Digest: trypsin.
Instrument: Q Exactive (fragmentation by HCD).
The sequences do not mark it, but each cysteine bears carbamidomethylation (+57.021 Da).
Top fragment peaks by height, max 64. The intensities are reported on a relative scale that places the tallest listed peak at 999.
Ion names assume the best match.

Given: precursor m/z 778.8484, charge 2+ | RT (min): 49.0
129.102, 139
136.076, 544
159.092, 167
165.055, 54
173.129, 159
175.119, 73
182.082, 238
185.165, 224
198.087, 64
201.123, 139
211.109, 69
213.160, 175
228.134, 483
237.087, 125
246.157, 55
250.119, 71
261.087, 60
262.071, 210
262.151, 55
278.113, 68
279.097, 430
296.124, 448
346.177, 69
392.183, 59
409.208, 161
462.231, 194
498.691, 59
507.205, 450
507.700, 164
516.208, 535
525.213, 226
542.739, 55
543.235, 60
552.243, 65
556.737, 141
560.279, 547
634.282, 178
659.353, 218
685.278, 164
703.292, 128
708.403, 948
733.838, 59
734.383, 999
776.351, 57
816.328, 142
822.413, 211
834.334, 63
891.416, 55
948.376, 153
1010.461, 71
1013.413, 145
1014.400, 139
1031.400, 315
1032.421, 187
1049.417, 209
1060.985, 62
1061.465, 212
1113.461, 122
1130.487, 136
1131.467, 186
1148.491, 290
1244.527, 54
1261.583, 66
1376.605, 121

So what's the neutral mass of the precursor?
Mass (neutral) 1555.682 Da, computed as (m/z − 1.00728) × 2.

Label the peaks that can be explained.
{"immonium Y": 136.076, "b9-H2O 2+": 516.208, "y2": 296.124, "y2-NH3": 279.097, "b9-H2O": 1031.400, "b10": 1148.491, "y1": 182.082, "b9 2+": 525.213, "b9": 1049.417, "b10-NH3": 1131.467, "b6-H2O": 685.278, "y3": 409.208, "b8": 948.376, "b7-H2O": 816.328, "b10-H2O": 1130.487, "b6": 703.292, "y2-H2O": 278.113, "b11": 1261.583, "b7": 834.334, "y3-NH3": 392.183}

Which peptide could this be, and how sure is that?
EENKSDMNTVLNY
Conf.: very strong
Alternatives: none

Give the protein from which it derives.
Acetyl-CoA carboxylase 1 (Acaca, Q5SWU9), residues 1014 to 1026.